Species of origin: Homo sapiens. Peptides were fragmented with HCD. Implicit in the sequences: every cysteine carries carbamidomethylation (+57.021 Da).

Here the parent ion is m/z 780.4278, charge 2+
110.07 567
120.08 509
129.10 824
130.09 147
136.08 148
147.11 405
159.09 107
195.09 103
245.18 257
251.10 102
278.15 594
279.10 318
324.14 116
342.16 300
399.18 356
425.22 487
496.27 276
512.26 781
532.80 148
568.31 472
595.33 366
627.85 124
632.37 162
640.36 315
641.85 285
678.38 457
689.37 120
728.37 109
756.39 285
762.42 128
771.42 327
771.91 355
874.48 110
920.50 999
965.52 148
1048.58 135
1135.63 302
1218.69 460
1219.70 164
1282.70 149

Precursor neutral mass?
(m/z − 1.00728) × 2 = 1558.841 Da.

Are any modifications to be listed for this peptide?
No.

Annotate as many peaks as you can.
110.07 → immonium H
120.08 → immonium F
129.10 → y1-H2O
130.09 → y1-NH3
147.11 → y1
195.09 → internal-GH
278.15 → y2
324.14 → b3-H2O
342.16 → b3
399.18 → b4
425.22 → y3
512.26 → b5
532.80 → b10++
568.31 → b11++
595.33 → y5
640.36 → b6
641.85 → b12++
678.38 → y12++
771.42 → parent-H2O++
771.91 → parent-NH3++
920.50 → y8
965.52 → b9
1048.58 → y9
1135.63 → b11
1218.69 → y11
1282.70 → b12

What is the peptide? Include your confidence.
FGHGLKPLDVAFMK, 0.90

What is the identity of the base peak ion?
The peak at m/z 920.50 is the ion y8, which here means the last 8 residues (PLDVAFMK), charge 1+.

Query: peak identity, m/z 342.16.
The annotation at m/z 342.16 is b3, which stands for the first 3 residues (FGH), charge 1+.

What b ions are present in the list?
b3, b4, b5, b6, b9, b10, b11 and b12.